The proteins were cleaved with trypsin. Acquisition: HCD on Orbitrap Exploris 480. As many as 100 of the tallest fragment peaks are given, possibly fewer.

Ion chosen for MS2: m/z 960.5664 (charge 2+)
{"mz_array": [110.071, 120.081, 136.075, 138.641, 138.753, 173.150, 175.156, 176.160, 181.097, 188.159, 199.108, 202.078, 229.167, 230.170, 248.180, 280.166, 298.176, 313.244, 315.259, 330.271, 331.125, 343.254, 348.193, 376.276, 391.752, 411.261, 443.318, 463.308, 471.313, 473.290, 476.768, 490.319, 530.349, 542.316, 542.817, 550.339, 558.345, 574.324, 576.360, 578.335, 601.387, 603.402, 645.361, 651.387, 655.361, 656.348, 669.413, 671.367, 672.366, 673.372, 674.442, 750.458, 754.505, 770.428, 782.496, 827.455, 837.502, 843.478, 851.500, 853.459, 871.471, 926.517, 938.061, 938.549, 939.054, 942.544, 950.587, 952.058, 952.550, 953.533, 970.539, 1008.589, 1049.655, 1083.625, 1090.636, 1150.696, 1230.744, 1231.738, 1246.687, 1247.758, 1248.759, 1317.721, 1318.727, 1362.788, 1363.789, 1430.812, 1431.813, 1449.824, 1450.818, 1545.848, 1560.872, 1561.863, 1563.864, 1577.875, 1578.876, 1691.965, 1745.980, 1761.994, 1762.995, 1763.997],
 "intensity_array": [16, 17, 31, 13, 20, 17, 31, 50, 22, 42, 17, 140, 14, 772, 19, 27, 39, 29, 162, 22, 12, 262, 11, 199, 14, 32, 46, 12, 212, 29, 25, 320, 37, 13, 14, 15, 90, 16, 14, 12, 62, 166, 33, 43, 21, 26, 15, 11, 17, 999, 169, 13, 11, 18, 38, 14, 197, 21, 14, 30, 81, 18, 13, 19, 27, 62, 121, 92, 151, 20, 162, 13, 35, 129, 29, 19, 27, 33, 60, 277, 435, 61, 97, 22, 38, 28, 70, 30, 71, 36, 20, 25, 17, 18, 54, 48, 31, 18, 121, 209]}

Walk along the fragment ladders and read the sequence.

The precursor's neutral mass is 1919.118 Da, given m/z 960.5664 and charge 2+.

y ladder, starting at 19.018 for water plus a proton, read from the C-terminus:
y1 376.276: +357.258 = K(+229.16)
y2 490.319: +114.043 = N
y3 603.402: +113.083 = L/I
y4 674.442: +71.040 = A
y5 837.502: +163.060 = Y
y6 950.587: +113.085 = L/I
y7 1049.655: +99.068 = V
y8 1150.696: +101.041 = T
y9 1247.758: +97.062 = P
y10 1362.788: +115.030 = D
y11 1449.824: +87.036 = S
y12 1577.875: +128.051 = Q
The gap from the last y ion to the whole peptide (MH+) is 342.25, which corresponds to L/I with the terminal +229.16

b series, read from the N-terminus, starting from a proton (1.007):
b1 343.254: +342.247 = L/I with the terminal +229.16
b2 471.313: +128.059 = Q
b3 558.345: +87.032 = S
b4 673.372: +115.027 = D
b5 770.428: +97.056 = P
b6 871.471: +101.043 = T
b7 970.539: +99.068 = V
b8 1083.625: +113.086 = L/I
b9 1246.687: +163.062 = Y
b10 1317.721: +71.034 = A
b11 1430.812: +113.091 = L/I
Subtracting water and the last b ion from MH+: 471.30 = possibly K(+229.16) + N

Sequence matched: [+229.1629]-LQSDPTVIYAINK[+229.1629] (theoretical mass 1919.113 Da). The steps do not tell L from I, so the letters chosen there are not shown by the ladders.

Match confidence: firm
Fragment annotation: imm. Y at 136.075, int PT-18 at 181.097, int PT at 199.108, whole tag at 230.170, int PTV-18 at 280.166, int PTV at 298.176, a1 at 315.259, int QSD at 331.125, b1 at 343.254, int IYA at 348.193, y1 at 376.276, int PTVI at 411.261, a2 at 443.318, b2 at 471.313, y2-17 at 473.290, y2 at 490.319, a3 at 530.349, b3 at 558.345, int PTVIY at 574.324, y3 at 603.402, int PTVIYA at 645.361, b4-18 at 655.361, b4-17 at 656.348, b4 at 673.372, y4 at 674.442, b5 at 770.428, y5 at 837.502, a6 at 843.478, b6-18 at 853.459, b6 at 871.471, a7 at 942.544, y6 at 950.587, prec-17^2+ at 952.058, b7 at 970.539, y7 at 1049.655, b8 at 1083.625, y8 at 1150.696, b9 at 1246.687, y9 at 1247.758, b10 at 1317.721, b10 13C at 1318.727, y10 at 1362.788, b11 at 1430.812, y11-18 at 1431.813, y11 at 1449.824, y12 at 1577.875